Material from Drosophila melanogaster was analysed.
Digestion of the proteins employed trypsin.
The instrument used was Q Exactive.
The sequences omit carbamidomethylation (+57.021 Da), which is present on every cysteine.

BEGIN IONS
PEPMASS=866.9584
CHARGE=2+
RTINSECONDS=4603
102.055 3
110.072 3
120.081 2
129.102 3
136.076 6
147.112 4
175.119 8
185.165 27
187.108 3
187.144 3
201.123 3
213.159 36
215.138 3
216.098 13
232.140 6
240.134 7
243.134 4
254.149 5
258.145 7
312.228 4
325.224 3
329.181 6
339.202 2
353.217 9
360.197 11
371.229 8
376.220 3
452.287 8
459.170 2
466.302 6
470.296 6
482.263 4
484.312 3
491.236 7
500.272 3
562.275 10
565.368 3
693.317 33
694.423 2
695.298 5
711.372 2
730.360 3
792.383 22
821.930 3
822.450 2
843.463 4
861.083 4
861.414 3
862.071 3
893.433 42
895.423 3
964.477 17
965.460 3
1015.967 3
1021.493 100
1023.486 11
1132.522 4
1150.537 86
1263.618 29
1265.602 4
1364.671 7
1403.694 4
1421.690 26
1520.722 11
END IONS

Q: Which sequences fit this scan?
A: LVVGTLEGATVMAMQGR 99%

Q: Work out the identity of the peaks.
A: 175.119 [y1+]; 232.140 [y2+]; 360.197 [y3+]; 491.236 [y4+]; 562.275 [y5+]; 693.317 [y6+]; 792.383 [y7+]; 893.433 [y8+]; 964.477 [y9+]; 1021.493 [y10+]; 1150.537 [y11+]; 1263.618 [y12+]; 1364.671 [y13+]; 1421.690 [y14+]; 213.159 [b2+]; 312.228 [b3+]; 470.296 [b5+]; 1132.522 [y11-H2O+]; 1403.694 [y14-H2O+]; 452.287 [b5-H2O+]; 565.368 [b6-H2O+]; 185.165 [a2+]; 187.144 [internal TL-CO]; 201.123 [internal TV]; 215.138 [internal TL]; 240.134 [internal VGT-H2O]; 243.134 [internal LE]; 258.145 [internal VGT]; 329.181 [internal GATV]; 371.229 [internal VGTL]; 102.055 [imm E]

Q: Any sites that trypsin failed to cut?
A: There are none.